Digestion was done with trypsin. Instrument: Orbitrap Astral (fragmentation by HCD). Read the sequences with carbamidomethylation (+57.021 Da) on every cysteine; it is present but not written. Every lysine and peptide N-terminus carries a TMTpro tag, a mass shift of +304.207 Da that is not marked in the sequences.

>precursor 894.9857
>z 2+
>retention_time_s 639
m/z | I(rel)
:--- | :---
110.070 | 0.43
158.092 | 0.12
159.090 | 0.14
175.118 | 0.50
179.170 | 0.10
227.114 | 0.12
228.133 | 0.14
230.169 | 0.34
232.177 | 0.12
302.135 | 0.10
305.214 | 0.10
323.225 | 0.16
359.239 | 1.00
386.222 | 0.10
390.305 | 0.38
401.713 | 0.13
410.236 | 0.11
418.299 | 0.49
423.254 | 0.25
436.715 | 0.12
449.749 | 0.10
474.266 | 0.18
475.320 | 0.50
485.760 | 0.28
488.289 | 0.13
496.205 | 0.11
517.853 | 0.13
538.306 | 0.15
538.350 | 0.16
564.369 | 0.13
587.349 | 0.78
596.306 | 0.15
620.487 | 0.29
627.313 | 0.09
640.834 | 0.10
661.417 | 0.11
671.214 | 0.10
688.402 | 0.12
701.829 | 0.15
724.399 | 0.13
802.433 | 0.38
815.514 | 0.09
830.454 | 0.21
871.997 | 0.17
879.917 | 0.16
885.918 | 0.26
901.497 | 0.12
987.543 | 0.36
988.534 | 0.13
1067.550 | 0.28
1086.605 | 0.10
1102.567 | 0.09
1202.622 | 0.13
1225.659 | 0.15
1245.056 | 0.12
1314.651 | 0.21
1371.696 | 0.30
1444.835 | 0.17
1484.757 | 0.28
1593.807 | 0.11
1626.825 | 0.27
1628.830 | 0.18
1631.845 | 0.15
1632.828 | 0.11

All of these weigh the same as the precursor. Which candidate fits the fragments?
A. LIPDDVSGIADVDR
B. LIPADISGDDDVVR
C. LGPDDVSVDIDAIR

C (LGPDDVSVDIDAIR). Matching b and y ions: 3 for A, 4 for B and 14 for C.

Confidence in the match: firm
Peak annotations: y1-NH3 at 158.092 | y1 at 175.118 | internal DVS at 302.135 | cleaved tag at 305.214 | y3 at 359.239 | a1 at 390.305 | b1 at 418.299 | y4 at 474.266 | b2 at 475.320 | y9-NH3++ at 485.760 | y5 at 587.349 | b5 at 802.433 | b6 at 901.497 | y9 at 987.543 | b7 at 988.534 | y10 at 1102.567 | b9 at 1202.622 | y12 at 1314.651 | y13 at 1371.696